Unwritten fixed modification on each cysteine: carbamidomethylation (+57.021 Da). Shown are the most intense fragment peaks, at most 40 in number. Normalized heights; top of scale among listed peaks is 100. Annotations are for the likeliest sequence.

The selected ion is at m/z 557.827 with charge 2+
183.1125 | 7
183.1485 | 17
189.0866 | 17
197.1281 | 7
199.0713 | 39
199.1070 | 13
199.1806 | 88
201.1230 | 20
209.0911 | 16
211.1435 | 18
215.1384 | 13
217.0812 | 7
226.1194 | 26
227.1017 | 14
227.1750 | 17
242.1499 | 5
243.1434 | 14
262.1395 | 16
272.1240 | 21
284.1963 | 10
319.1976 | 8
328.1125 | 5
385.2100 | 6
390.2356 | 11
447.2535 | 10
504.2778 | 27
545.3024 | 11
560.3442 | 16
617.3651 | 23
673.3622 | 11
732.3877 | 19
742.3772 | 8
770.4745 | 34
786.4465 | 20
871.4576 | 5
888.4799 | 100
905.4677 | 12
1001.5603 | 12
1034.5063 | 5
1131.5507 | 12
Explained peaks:
262.1395  y2 +DK
390.2356  y3 +K
504.2778  y4 +N
617.3651  y5 +I
732.3877  y6 +D
888.4799  y8 +GV
1001.5603  y9 +I
227.1750  b2 +II
284.1963  b3 +G
871.4576  y8-NH3
199.1806  a2
243.1434  int. NK
272.1240  int. GVD
385.2100  int. IGVD
Leading candidate: IIGVDINKDK
Match confidence: almost certain
Formula: C49H87N13O16
Matched intensity: 50%
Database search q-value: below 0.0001
Taxon: Homo sapiens
Observed mass: 1113.639 Da
Order taken from the database: D9-K10

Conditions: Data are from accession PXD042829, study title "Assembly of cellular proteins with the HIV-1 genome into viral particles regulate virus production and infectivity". The biological material was derived from Homo sapiens. The sample: strain: SupT1; material: Flag immunoprecipitate from cell lysate. Cleaved with trypsin. Acquired on Q Exactive. Processing: isotope clusters collapsed and converted to charge 1; other peaks left as measured.